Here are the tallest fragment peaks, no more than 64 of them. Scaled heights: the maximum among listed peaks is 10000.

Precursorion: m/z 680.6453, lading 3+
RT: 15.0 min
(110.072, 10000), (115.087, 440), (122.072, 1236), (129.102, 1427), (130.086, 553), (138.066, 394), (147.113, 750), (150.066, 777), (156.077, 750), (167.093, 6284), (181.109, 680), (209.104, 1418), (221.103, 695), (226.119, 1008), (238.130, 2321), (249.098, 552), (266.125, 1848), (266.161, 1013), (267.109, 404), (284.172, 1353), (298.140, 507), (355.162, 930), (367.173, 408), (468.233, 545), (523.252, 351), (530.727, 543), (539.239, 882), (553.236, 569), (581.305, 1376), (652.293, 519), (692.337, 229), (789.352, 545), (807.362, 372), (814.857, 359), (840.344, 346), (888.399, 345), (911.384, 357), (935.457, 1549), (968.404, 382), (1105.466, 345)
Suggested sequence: H(cam)ATKDDNEHPQEPAEHK [unlikely]; alternatively (cam)-HATKDDNEHPQEPAEHK [unlikely]
Precursor neutral mass: 2038.914 Da
Assignments, taking the likeliest candidate: 110.072 (imm(H)), 167.093 (a1), 238.130 (a2), 266.125 (b2), 935.457 (y8), 129.102 (y1-H2O), 581.305 (y5), 284.172 (y2), 266.161 (y2-H2O), 226.119 (int PQ), 355.162 (int PQE), 147.113 (y1), 553.236 (b9++), 130.086 (y1-NH3), 249.098 (int EH-H2O), 468.233 (y8++), 652.293 (int PQEPAE), 298.140 (int EPA), 367.173 (b3), 267.109 (int EH), 968.404 (b8), 523.252 (int PQEPA), 1105.466 (b9), 692.337 (y6-H2O)

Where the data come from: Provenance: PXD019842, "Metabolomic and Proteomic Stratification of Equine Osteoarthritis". The sample originates from Equus caballus. Conditions of this sample: material: synovial fluid; extract: native (no depletion). Enzyme used for proteolysis: trypsin. Run on Q Exactive.